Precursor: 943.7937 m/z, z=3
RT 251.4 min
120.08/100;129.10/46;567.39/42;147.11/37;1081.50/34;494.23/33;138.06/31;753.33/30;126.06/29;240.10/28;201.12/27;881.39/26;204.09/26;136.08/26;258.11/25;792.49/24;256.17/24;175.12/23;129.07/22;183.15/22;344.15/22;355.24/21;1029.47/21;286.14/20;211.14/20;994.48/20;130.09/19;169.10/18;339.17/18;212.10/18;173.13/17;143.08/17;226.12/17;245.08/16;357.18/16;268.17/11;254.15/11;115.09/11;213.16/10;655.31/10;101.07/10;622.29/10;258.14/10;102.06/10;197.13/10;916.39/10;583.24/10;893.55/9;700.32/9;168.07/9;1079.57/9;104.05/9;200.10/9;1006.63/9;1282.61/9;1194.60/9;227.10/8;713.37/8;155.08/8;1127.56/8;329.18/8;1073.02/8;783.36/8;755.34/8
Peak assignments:
147.11,y1 +K
494.23,y4 +SME
622.29,y5 +Q
753.33,y6 +M
881.39,y7 +Q
994.48,y8 +L
1081.50,y9 +S
1194.60,y10 +L
258.11,b2 +EQ
357.18,b3 +V
700.32,b6 +DEV
916.39,b8 +TD
1029.47,b9 +L
129.10,y1-H2O
130.09,y1-NH3
258.14,y2-H2O
240.10,b2-H2O
339.17,b3-H2O
583.24,b5-H2O
783.36,b7-H2O
1282.61,b12-H2O
102.06,a1
329.18,a3
173.13,int. VT-CO
201.12,int. VT
245.08,int. DE
344.15,int. VDE
101.07,imm. Q
104.05,imm. M
120.08,imm. F
Candidates, best first:
* EQVDEVTDLLASFTSLSLQMQSMEK, 99%
Chemical formula: C120H197N29O45S2
Calculated monoisotopic mass: 2828.3460 Da
Precursor error: +4.7 ppm
Intensity explained: 54%
Protein: Ankyrin repeat domain-containing protein 54 (ANKRD54, Q6NXT1)
Position in protein: 275-299

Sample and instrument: The sample under study is from Homo sapiens. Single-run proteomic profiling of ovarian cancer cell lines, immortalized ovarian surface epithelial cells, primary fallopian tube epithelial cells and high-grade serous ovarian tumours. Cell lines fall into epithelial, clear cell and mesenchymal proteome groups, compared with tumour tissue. Experimental condition: material: cell line; strain: IOSE397. enzyme=trypsin. Fragmentation was done with HCD.